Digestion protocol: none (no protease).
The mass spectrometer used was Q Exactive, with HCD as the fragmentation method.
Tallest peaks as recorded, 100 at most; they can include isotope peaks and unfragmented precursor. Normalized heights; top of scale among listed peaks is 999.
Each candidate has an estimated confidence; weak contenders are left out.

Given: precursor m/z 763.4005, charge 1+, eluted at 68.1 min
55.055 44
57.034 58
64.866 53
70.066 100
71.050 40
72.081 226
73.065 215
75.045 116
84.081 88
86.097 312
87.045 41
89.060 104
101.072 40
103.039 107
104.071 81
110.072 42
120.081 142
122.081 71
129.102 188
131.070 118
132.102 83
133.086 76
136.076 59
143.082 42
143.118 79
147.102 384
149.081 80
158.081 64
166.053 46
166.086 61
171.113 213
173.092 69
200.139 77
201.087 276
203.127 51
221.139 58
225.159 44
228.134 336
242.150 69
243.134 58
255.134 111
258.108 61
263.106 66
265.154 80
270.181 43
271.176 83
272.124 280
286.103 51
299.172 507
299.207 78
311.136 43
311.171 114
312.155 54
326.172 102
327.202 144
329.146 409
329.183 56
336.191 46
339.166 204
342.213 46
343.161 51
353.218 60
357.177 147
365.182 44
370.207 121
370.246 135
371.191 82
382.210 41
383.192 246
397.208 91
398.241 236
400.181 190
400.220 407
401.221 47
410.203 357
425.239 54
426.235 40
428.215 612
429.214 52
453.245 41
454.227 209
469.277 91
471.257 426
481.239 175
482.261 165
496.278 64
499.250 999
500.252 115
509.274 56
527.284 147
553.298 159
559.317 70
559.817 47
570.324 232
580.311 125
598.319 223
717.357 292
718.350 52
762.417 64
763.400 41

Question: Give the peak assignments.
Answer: V immonium = 72.081, F immonium = 120.081, y1 = 166.086, a2 = 173.092, b2 = 201.087, AGV internal = 228.134, EAG internal = 258.108, y2 = 265.154, VAV internal = 270.181, b3 = 272.124, AGVA internal = 299.172, b4-H2O = 311.136, GVAV internal = 327.202, b4 = 329.146, y3 = 336.191, EAGV internal = 357.177, a5 = 400.220, a5 M+1 = 401.221, b5-H2O = 410.203, b5 = 428.215, b5 M+1 = 429.214, a6 = 471.257, b6-H2O = 481.239, b6 = 499.250, b6 M+1 = 500.252, a7 = 570.324, b7-H2O = 580.311, b7 = 598.319, p = 763.400

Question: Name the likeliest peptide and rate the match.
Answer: AEAGVAVF, 0.99

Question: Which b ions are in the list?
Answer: b2, b3, b4, b5, b6 and b7.

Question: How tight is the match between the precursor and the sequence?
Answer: The error is +2.6 ppm relative to the theoretical m/z of 763.3985.

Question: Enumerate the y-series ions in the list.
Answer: y1, y2 and y3.